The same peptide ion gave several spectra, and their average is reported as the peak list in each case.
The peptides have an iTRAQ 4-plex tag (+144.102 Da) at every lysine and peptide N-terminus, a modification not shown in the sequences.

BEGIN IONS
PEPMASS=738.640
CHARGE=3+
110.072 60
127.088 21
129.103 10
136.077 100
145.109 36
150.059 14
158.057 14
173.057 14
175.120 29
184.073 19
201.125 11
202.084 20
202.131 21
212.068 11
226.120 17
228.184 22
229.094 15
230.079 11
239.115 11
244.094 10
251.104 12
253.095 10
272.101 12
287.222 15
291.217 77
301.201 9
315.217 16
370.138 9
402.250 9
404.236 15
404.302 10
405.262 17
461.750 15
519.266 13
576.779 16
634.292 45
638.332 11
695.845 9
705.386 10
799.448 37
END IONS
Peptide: KQFDDDDDFNEEDYM
Confidence: probable
Next best: none close
Mods: only the fixed ones
Molecular formula: C89[13C]6H132N20[15N]2O37S
Calculated monoisotopic mass: 2212.8986 Da
Ions assigned:
136.077,Y immonium
145.109,cleaved tag
150.059,y1
404.236,b4++
461.750,b5++
519.266,b6++
576.779,b7++
634.292,b8++

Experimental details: The sample originates from Plasmodium falciparum. Precursors were fragmented using HCD.